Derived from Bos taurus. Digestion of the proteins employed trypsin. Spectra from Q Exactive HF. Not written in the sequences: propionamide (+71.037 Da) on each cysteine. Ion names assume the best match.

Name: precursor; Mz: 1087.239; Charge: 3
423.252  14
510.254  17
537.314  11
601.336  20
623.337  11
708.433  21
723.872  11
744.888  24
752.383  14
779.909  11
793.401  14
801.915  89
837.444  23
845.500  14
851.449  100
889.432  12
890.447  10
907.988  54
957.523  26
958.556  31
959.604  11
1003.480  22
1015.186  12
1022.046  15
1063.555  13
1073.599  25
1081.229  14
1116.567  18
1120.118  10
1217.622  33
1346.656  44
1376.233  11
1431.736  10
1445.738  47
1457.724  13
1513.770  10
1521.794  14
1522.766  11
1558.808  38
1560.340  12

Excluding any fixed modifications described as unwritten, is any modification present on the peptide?
No modifications to list.

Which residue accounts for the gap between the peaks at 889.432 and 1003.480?
Difference 114.048, in line with asparagine (N) (residue mass 114.043).

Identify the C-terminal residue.
It is lysine (K).

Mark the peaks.
510.254 y4, 623.337 y5, 752.383 y6, 889.432 y7, 1003.480 y8, 1116.567 y9, 1217.622 y10, 1346.656 y11, 1445.738 y12, 1558.808 y13, 779.909 y13 2+, 708.433 b6, 845.500 b7, 423.252 b7 2+, 1073.599 b9, 537.314 b9 2+, 601.336 b10 2+, 744.888 b13 2+, 801.915 b14 2+, 851.449 b15 2+, 907.988 b16 2+, 957.523 b17 2+, 1022.046 b18 2+, 1521.794 b26 2+, 793.401 b14-NH3 2+, 1063.555 b19-H2O 2+, 1120.118 b20-H2O 2+, 1081.229 precursor-H2O 3+

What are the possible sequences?
1. LERPVIHIDQTGENVLVETLNHELYEAK (confidence 99%)

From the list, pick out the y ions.
y4, y5, y6, y7, y8, y9, y10, y11, y12 and y13.

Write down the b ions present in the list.
b6, b7, b9, b10, b13, b14, b15, b16, b17, b18 and b26.

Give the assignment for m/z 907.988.
The signal at m/z 907.988 corresponds to b16 2+, namely the first 16 residues (LERPVIHIDQTGENVL), charge 2+.

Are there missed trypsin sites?
Zero missed sites.